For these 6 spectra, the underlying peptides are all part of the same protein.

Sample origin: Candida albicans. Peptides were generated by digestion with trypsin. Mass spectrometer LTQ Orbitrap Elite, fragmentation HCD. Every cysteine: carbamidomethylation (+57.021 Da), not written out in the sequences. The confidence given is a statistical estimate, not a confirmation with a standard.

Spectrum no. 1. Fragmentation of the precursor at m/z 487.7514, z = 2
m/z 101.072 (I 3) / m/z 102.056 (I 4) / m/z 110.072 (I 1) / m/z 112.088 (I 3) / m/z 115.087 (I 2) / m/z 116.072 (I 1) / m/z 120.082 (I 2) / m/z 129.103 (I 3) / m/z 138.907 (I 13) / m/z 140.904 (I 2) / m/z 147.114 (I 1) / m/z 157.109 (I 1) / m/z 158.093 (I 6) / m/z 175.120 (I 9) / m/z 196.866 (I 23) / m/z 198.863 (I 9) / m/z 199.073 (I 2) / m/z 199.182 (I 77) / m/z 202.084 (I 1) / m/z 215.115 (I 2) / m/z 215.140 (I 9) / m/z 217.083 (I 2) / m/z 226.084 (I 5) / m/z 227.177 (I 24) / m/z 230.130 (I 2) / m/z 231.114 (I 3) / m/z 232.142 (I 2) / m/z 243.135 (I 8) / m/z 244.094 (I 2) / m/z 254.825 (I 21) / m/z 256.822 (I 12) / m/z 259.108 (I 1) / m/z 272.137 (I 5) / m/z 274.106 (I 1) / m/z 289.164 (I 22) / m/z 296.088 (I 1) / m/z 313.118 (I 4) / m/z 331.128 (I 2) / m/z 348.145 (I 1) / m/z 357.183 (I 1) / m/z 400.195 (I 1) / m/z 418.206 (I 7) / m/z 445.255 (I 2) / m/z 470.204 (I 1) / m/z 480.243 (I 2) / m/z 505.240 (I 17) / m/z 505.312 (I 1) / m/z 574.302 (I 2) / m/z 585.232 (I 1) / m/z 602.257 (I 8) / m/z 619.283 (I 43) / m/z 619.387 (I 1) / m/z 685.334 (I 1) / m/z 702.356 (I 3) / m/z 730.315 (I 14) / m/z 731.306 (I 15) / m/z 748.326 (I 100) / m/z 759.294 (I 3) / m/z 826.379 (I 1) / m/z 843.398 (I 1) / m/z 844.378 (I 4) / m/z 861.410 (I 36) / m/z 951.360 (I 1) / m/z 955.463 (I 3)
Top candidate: ILENSEGGR (near certain, 99%)
Ion assignments: 102.056 -> imm E; 112.088 -> imm R-NH3; 157.109 -> y1-H2O; 158.093 -> y1-NH3; 175.120 -> y1; 199.073 -> int SE-H2O; 199.182 -> a2; 202.084 -> int NS; 215.115 -> y2-NH3; 215.140 -> int LE-CO; 217.083 -> int SE; 226.084 -> int EN-H2O; 227.177 -> b2; 232.142 -> y2; 243.135 -> int LE; 244.094 -> int EN; 272.137 -> y3-NH3; 274.106 -> int SEG; 289.164 -> y3; 313.118 -> int ENS-H2O; 331.128 -> int ENS; 400.195 -> y4-H2O; 418.206 -> y4; 505.240 -> y5; 602.257 -> y6-NH3; 619.283 -> y6; 730.315 -> y7-H2O; 731.306 -> y7-NH3; 748.326 -> y7; 843.398 -> y8-H2O; 844.378 -> y8-NH3; 861.410 -> y8

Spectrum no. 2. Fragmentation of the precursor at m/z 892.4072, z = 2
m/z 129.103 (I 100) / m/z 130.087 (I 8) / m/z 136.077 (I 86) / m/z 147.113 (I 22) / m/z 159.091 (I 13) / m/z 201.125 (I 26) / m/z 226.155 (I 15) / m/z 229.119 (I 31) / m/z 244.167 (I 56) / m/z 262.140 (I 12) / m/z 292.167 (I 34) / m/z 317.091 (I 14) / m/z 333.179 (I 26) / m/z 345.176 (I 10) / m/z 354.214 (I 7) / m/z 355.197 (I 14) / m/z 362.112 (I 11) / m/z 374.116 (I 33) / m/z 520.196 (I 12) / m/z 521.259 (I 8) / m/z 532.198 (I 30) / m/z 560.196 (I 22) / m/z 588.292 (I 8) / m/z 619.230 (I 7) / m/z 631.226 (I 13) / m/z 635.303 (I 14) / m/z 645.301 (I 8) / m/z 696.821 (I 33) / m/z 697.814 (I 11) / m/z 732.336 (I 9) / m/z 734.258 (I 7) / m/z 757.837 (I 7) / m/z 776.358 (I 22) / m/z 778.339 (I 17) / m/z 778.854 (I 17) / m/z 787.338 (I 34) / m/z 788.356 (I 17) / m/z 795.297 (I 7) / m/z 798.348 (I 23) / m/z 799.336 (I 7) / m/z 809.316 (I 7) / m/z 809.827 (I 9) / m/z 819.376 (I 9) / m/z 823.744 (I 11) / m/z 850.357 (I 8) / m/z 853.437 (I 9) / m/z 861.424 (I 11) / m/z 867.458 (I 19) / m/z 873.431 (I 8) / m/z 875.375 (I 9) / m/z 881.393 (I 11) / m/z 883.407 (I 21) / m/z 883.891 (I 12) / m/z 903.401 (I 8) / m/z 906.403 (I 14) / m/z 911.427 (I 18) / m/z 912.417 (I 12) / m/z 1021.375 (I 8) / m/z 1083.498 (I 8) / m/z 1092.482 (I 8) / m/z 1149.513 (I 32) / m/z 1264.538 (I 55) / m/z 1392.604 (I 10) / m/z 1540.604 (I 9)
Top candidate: DLYKDGGESSGSSEQPK (near certain, 99%)
Ion assignments: 129.103 -> y1-H2O; 130.087 -> y1-NH3; 136.077 -> imm Y; 147.113 -> y1; 201.125 -> a2; 226.155 -> y2-H2O; 229.119 -> b2; 244.167 -> y2; 292.167 -> int YK; 354.214 -> y3-H2O; 355.197 -> y3-NH3; 588.292 -> y5; 635.303 -> b5; 696.821 -> y14^2+; 778.339 -> y15^2+; 819.376 -> y8; 883.407 -> prec-H2O^2+; 883.891 -> prec-NH3^2+; 906.403 -> y9; 1092.482 -> y11; 1149.513 -> y12; 1264.538 -> y13; 1392.604 -> y14

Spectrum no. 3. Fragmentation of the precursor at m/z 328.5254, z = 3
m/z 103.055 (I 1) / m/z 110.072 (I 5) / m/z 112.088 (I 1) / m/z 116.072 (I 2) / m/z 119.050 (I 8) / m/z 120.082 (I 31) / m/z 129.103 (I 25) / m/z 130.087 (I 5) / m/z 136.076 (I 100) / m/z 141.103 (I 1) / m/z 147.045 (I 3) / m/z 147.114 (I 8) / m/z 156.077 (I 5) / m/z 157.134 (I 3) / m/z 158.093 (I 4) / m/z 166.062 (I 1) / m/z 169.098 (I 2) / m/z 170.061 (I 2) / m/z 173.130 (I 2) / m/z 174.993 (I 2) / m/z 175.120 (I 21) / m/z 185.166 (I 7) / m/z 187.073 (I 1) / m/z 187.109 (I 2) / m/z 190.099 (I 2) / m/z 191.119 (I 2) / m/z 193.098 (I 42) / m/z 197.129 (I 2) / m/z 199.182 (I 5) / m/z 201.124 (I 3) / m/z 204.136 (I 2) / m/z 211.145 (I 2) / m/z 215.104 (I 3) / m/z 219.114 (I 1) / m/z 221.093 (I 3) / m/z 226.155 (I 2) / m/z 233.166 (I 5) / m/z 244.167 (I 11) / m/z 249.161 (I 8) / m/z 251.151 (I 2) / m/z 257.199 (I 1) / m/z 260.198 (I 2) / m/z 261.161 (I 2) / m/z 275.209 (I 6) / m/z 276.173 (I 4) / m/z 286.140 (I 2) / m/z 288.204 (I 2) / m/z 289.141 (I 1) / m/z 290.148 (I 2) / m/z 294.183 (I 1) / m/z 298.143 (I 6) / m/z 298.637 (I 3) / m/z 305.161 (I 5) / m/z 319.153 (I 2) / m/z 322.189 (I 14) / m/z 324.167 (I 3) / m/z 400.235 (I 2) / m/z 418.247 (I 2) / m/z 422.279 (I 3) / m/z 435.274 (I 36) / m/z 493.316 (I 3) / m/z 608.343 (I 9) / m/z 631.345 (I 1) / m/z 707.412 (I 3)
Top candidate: YIVDAFKK (near certain, 99%)
Ion assignments: 120.082 -> imm F; 129.103 -> y1-H2O; 130.087 -> y1-NH3; 136.076 -> imm Y; 147.114 -> y1; 249.161 -> a2; 257.199 -> y2-H2O; 275.209 -> y2; 286.140 -> int VDA; 422.279 -> y3; 493.316 -> y4; 608.343 -> y5; 707.412 -> y6

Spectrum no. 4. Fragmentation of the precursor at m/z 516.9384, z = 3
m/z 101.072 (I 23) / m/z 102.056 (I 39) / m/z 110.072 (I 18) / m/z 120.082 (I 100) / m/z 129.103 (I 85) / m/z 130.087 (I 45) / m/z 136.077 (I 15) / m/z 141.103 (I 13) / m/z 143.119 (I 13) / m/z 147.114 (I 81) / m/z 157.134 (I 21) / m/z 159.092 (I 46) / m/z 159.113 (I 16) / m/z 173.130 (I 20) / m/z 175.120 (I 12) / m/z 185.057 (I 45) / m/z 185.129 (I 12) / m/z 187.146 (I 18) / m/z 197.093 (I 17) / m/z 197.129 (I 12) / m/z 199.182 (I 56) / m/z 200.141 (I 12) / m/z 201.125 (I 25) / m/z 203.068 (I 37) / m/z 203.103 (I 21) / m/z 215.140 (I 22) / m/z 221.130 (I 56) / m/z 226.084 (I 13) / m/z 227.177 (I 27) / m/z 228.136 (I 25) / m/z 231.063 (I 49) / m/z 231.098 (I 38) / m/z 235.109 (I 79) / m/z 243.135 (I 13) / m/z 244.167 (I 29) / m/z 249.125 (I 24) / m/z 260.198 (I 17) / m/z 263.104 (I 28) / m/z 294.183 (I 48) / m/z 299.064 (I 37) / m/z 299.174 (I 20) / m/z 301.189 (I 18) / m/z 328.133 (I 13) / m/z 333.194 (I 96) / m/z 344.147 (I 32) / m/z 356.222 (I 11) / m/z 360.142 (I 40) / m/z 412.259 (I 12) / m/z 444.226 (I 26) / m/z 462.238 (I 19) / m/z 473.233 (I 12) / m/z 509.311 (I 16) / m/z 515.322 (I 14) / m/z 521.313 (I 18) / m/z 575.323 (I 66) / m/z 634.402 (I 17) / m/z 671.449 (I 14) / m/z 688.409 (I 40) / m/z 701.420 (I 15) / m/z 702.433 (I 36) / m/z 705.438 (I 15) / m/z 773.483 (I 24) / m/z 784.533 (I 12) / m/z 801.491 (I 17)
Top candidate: TEELQNEAINLFK (near certain, 99%)
Ion assignments: 101.072 -> imm Q; 102.056 -> imm E; 120.082 -> imm F; 129.103 -> y1-H2O; 130.087 -> y1-NH3; 147.114 -> y1; 203.103 -> a2; 231.098 -> b2; 294.183 -> y2; 299.174 -> int AIN; 360.142 -> b3; 412.259 -> int AINL; 473.233 -> b4; 521.313 -> y4; 634.402 -> y5; 688.409 -> y6-NH3; 705.438 -> y6

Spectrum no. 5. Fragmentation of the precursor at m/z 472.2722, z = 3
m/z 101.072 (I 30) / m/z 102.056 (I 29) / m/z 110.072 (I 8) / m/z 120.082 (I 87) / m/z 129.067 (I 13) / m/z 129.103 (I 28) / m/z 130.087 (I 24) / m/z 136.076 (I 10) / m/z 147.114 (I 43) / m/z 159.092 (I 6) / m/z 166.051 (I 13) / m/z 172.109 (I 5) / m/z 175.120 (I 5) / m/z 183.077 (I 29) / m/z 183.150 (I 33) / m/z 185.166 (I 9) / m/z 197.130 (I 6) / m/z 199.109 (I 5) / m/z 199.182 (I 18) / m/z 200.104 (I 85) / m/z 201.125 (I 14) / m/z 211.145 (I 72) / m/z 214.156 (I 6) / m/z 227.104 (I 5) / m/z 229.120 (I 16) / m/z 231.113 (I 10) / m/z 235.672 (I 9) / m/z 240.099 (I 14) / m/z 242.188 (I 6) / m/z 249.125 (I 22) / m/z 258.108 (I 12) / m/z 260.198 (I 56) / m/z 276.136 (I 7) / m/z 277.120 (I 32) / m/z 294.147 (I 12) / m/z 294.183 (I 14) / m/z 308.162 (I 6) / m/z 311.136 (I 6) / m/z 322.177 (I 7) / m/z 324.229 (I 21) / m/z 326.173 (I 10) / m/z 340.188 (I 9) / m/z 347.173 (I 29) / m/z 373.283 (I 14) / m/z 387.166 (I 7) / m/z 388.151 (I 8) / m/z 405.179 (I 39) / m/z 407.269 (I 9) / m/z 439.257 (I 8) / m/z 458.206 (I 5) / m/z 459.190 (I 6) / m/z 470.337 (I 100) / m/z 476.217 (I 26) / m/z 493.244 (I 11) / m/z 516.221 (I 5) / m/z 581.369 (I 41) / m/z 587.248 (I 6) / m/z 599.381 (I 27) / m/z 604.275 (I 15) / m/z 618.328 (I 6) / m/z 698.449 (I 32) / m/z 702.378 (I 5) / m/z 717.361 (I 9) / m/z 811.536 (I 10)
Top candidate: AQFEQLVEPLIK (near certain, 99%)
Ion assignments: 101.072 -> imm Q; 102.056 -> imm E; 120.082 -> imm F; 129.103 -> y1-H2O; 130.087 -> y1-NH3; 147.114 -> y1; 172.109 -> a2; 183.077 -> b2-NH3; 183.150 -> int PL-CO; 199.109 -> int EP-CO; 200.104 -> b2; 201.125 -> int VE-CO; 211.145 -> int PL; 227.104 -> int EP; 229.120 -> int VE; 235.672 -> y4^2+; 240.099 -> int EQ-H2O; 242.188 -> y2-H2O; 249.125 -> int FE-CO; 258.108 -> int EQ; 260.198 -> y2; 276.136 -> int QF; 277.120 -> int FE; 308.162 -> int VEP-H2O; 322.177 -> int EPL-H2O; 324.229 -> int PLI; 326.173 -> int VEP; 340.188 -> int EPL; 347.173 -> b3; 373.283 -> y3; 387.166 -> int QFE-H2O; 405.179 -> int QFE; 439.257 -> int LVEP; 458.206 -> b4-H2O; 459.190 -> b4-NH3; 470.337 -> y4; 476.217 -> b4; 581.369 -> y5-H2O; 587.248 -> b5-NH3; 599.381 -> y5; 604.275 -> b5; 698.449 -> y6; 717.361 -> b6; 811.536 -> y7

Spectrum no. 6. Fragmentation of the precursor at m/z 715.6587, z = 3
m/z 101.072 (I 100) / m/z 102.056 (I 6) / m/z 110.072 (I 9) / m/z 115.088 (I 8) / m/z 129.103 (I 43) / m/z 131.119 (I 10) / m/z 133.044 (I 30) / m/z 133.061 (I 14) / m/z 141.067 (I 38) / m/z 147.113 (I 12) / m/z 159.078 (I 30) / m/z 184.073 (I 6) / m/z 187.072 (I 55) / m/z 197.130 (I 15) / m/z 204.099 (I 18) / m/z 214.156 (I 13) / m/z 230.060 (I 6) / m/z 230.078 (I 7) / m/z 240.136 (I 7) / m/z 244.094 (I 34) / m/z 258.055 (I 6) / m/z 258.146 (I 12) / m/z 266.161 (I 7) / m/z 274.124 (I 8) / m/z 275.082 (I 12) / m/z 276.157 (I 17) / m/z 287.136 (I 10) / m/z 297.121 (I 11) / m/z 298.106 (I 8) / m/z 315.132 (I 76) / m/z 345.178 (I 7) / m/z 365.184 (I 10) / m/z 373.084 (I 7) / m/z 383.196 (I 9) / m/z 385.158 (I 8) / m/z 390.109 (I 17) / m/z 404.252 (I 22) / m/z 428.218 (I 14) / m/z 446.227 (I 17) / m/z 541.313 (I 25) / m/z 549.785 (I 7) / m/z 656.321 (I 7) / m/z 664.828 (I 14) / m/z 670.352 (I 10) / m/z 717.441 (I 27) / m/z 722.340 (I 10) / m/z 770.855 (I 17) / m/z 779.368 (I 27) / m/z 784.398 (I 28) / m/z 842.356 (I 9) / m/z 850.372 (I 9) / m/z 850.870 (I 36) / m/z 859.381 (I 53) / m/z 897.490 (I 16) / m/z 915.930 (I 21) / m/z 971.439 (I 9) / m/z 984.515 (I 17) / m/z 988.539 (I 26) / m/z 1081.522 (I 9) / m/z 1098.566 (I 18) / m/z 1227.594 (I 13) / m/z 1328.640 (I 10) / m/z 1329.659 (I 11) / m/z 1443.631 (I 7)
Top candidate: ADQLCNDTENSLNEHKEK (near certain, 99%)
Ion assignments: 101.072 -> imm Q; 102.056 -> imm E; 110.072 -> imm H; 129.103 -> y1-H2O; 133.044 -> imm C(cam); 147.113 -> y1; 159.078 -> a2; 187.072 -> b2; 230.078 -> int ND; 244.094 -> int DQ; 258.146 -> y2-H2O; 266.161 -> int HK; 274.124 -> int LC; 275.082 -> int CN; 276.157 -> y2; 287.136 -> a3; 297.121 -> b3-H2O; 298.106 -> b3-NH3; 315.132 -> b3; 390.109 -> int CND; 404.252 -> y3; 428.218 -> b4; 541.313 -> y4; 549.785 -> y9^2+; 656.321 -> y11-NH3^2+; 664.828 -> y11^2+; 670.352 -> y5; 722.340 -> y12^2+; 770.855 -> y13-NH3^2+; 779.368 -> y13^2+; 784.398 -> y6; 850.372 -> y14-H2O^2+; 850.870 -> y14-NH3^2+; 859.381 -> y14^2+; 897.490 -> y7; 915.930 -> y15^2+; 971.439 -> y16-NH3^2+; 984.515 -> y8; 1081.522 -> y9-NH3; 1098.566 -> y9; 1227.594 -> y10; 1328.640 -> y11

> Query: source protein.
Heat shock protein SSC1, mitochondrial (SSC1, P83784).

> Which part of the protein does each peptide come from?
ILENSEGGR (55-63), YIVDAFKK (263-270), AQFEQLVEPLIK (327-338), ADQLCNDTENSLNEHKEK (563-580), TEELQNEAINLFK (618-630), DLYKDGGESSGSSEQPK (631-647).

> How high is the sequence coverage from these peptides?
77 of 648 amino acid residues (12%).